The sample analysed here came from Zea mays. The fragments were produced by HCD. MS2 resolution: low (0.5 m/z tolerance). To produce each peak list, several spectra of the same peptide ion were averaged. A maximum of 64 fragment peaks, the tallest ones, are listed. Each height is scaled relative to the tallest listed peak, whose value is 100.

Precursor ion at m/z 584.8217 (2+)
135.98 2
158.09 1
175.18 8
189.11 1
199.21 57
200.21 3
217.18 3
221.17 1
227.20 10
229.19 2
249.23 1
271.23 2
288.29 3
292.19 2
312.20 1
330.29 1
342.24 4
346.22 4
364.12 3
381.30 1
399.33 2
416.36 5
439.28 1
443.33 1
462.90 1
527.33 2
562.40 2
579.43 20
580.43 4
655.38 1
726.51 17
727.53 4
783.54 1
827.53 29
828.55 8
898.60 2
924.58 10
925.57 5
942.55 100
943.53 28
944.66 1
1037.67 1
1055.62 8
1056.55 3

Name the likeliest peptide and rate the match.
LIDTFYQIR
Confidence: 99%

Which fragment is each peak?
- 175.18: y1
- 288.29: y2
- 416.36: y3
- 579.43: y4
- 726.51: y5
- 827.53: y6
- 942.55: y7
- 1055.62: y8
- 227.20: b2
- 342.24: b3
- 443.33: b4
- 924.58: y7-H2O
- 199.21: a2
- 580.43: y4 isotope
- 727.53: y5 isotope
- 828.55: y6 isotope
- 943.53: y7 isotope
- 1056.55: y8 isotope

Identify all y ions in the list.
y1, y2, y3, y4, y5, y6, y7 and y8.